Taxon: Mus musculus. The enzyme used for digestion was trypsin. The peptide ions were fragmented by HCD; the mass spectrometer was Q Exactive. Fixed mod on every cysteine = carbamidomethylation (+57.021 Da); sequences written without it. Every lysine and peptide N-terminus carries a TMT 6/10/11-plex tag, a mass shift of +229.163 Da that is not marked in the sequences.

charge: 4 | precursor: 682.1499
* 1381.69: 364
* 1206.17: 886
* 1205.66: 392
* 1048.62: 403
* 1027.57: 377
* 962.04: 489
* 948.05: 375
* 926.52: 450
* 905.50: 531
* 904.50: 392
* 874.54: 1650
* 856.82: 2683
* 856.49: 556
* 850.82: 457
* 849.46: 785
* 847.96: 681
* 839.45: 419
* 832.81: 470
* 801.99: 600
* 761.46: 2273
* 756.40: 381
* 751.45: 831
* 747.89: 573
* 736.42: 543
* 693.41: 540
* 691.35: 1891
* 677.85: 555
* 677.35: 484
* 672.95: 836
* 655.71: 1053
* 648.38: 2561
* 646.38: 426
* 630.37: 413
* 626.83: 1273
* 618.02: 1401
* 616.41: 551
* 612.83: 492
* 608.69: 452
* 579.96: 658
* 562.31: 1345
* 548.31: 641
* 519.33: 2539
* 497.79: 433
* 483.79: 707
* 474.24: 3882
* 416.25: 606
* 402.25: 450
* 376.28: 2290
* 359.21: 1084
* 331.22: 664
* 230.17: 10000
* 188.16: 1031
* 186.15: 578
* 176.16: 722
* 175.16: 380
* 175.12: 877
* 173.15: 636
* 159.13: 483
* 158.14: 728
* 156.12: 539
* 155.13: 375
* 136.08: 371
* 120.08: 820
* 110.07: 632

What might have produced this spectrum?
EDKYEEEIKLLEE(me)K (90%)

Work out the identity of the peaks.
136.08 is Imm-Y, 230.17 is tag ion, 331.22 is a1, 359.21 is b1, 376.28 is y1, 416.25 is b3++, 474.24 is b2, 497.79 is b4++, 519.33 is y2, 562.31 is b5++, 616.41 is y6++, 618.02 is b9+++, 626.83 is b6++, 630.37 is y3-H2O, 648.38 is y3, 655.71 is b10+++, 672.95 is y7++, 691.35 is b7++, 693.41 is b11+++, 736.42 is b12+++, 747.89 is b8++, 751.45 is y12+++, 761.46 is y4, 801.99 is y9++, 874.54 is y5, 926.52 is b9++, 948.05 is y11++, 1381.69 is b7

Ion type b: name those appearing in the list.
b1, b2, b3, b4, b5, b6, b7, b8, b9, b10, b11 and b12.

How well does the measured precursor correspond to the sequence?
The calculated value is m/z 682.1475, and the resulting error is +3.5 ppm.

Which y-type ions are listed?
y1, y2, y3, y4, y5, y6, y7, y9, y11 and y12.

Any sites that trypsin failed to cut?
2, located after K3 and K9.